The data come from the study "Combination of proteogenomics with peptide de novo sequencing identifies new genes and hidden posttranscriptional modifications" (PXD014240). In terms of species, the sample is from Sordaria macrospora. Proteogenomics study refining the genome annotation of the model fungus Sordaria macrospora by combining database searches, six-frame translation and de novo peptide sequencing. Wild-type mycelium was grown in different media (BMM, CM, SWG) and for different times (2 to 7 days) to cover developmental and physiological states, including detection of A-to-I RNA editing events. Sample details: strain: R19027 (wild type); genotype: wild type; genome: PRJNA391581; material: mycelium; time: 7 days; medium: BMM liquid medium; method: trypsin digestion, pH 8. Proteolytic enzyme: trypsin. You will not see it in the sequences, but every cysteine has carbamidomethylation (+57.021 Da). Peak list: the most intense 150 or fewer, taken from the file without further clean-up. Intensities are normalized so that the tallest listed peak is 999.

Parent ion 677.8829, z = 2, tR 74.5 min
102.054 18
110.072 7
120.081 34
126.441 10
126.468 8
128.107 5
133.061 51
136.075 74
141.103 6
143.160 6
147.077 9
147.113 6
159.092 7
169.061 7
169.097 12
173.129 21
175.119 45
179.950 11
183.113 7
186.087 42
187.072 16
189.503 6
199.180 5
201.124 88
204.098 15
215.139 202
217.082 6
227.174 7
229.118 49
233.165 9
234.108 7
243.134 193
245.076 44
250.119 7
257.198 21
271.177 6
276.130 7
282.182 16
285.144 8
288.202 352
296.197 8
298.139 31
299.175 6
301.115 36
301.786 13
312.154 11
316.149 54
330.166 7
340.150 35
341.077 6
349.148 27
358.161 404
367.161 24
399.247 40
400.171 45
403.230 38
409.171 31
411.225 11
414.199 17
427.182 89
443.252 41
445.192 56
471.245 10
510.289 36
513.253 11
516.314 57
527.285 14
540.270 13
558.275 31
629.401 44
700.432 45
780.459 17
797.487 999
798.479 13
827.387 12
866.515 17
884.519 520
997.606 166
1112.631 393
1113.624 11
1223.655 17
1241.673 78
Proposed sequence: IEDLSPALLDLR
ID confidence: 99%
PTMs: none
Explained intensity: 85%
Backbone bonds with an ion: 11 of 11
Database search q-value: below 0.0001
Protein match: L-lactate dehydrogenase (cytochrome) (SMACR_00944, A0A8S8ZPE8)
Protein positions: 454-465
Measured neutral mass: 1353.751 Da
Stretches of unproven order: none
Ion assignments:
immonium E 102.05
internal-PA-CO 141.10
internal-PA 169.10
internal-LS-CO 173.13
y1 175.12
internal-LS-H2O 183.11
internal-LL-CO 199.18
internal-LS 201.12
a2 215.14
internal-ED-CO 217.08
internal-LL 227.17
internal-DL 229.12
b2 243.13
internal-ED 245.08
y2-NH3 271.18
internal-PAL 282.18
y2 288.20
internal-DLS-H2O 298.14
internal-DLS 316.15
a3 330.17
b3-H2O 340.15
b3 358.16
y7^2 399.25
y3 403.23
a4 443.25
internal-EDLS 445.19
b4 471.25
internal-PALLD 510.29
y4 516.31
b5-H2O 540.27
b5 558.28
y5 629.40
y6 700.43
y7-NH3 780.46
y7 797.49
y8-H2O 866.52
y8 884.52
y9 997.61
y10 1112.63
y10 isotope 1113.62
y11-H2O 1223.66
y11 1241.67